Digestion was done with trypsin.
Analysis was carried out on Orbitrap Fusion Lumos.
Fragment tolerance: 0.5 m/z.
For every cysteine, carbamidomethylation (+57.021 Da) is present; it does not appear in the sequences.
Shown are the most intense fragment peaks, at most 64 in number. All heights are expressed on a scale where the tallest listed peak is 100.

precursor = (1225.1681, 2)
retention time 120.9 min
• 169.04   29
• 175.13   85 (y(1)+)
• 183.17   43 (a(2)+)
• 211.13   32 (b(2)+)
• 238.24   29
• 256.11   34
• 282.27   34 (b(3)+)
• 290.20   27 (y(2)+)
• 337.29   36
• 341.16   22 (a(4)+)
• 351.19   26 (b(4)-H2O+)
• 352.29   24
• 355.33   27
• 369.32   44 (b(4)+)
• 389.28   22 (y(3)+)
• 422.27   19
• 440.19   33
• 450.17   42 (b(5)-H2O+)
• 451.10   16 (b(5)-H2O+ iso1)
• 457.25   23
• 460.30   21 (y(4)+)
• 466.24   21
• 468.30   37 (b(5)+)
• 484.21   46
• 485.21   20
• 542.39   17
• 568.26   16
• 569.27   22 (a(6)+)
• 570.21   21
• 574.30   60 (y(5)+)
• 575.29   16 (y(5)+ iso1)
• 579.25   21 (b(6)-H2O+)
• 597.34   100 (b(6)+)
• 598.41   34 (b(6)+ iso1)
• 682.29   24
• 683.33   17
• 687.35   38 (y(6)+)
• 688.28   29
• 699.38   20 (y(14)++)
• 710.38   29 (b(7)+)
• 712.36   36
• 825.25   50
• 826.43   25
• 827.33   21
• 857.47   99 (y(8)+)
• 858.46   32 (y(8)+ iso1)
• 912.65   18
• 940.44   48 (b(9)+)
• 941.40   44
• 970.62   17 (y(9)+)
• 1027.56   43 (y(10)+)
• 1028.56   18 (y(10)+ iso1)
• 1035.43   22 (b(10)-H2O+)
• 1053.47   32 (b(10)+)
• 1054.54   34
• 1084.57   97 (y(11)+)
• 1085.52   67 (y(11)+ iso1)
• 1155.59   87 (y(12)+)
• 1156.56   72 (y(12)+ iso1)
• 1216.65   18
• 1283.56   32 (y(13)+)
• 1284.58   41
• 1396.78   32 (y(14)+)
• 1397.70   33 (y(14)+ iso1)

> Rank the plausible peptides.
1) LPASVELDDLLQAGGIGLLNAVDR, probability 99%

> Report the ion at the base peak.
Peak at m/z 597.34, assigned b(6)+: the first 6 residues (LPASVE), charge 1+.

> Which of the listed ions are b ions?
b2, b3, b4, b5, b6, b7, b9 and b10.

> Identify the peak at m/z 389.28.
That's y(3)+ at m/z 389.28, in other words the last 3 residues (VDR), charge 1+.